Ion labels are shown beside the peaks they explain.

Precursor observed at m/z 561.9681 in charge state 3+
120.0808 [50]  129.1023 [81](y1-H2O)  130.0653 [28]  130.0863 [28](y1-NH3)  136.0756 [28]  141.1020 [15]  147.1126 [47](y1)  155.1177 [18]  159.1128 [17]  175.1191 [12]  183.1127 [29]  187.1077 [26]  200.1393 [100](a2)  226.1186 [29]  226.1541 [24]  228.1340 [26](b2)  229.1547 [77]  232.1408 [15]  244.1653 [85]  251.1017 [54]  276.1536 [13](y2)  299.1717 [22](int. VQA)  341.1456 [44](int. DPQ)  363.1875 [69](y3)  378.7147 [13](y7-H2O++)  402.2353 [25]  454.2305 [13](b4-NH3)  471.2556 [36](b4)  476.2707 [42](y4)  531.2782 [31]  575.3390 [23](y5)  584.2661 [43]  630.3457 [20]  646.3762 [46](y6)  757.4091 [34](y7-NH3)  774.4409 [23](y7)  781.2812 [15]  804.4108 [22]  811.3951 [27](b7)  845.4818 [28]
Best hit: NIKDPQDVQAVISEK (99%)
Chemical formula: C72H122N20O26
Calculated monoisotopic mass: 1682.8839 Da
Mass error: -0.9 ppm
Explained intensity: 50%
Bonds covered: 10 of 14
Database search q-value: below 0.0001
Protein's organism: Priestia megaterium
Observed mass: 1682.882 Da
Stretches of unproven order: N1-I2, K3-D4, P5-D7
Probably mixed in: FSQACEDVSSVESAPK, charge 3, m/z 561.92; its peaks: 244.1653 y2, 402.2353 y4, 531.2782 y5, 630.3457 y6, 781.2812 b7, 804.4108 y8

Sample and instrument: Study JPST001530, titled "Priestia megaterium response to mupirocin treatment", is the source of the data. The sample was prepared from Priestia megaterium NBRC 15308 = ATCC 14581. Experimental condition: strain: NBRC 15308 (ATCC 14581). Cleavage enzyme: trypsin. MS instrument: Q Exactive.